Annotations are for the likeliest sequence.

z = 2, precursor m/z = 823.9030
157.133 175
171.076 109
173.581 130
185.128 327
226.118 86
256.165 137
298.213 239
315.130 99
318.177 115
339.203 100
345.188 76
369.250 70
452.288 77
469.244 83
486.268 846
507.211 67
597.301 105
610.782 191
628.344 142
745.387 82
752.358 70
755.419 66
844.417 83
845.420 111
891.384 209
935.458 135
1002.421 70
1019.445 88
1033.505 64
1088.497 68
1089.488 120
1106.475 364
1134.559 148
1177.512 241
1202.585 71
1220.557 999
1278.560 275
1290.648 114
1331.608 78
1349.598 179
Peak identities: y3 +GNK = 318.18; y5 +PA = 486.27; y8 +C[+45.9877]QQ = 891.38; y9 +Q = 1019.45; y10 +S = 1106.48; y11 +A = 1177.51; y12 +T = 1278.56; y13 +A = 1349.60; b2 +AL = 185.13; b3 +L = 298.21; b4 +A = 369.25; y5-NH3 = 469.24; y6-NH3 = 597.30; y9-NH3 = 1002.42; b5-H2O = 452.29; a2 = 157.13; int(QP) = 226.12
Peptide: ALLATASQC[+45.9877]QQPAGNK
Estimated confidence: 99%
Formula: C67H115N21O23S2; Calculated mass: 1645.7916 Da; Precursor mass error: -0.1 ppm; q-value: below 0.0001; Observed mass: 1645.791 Da

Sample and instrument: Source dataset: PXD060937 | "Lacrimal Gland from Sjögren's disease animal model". Taxon: Mus musculus. The sample: material: lacrimal gland; strain: NOR/LtJ (NOD-derived); health: Sjögren's disease model (dry eye); time: 38 weeks of age; extract: urea lysate, S-Trap tryptic digest. For digestion, trypsin was used. Acquisition details: instrument Orbitrap Fusion ETD, fragmentation HCD.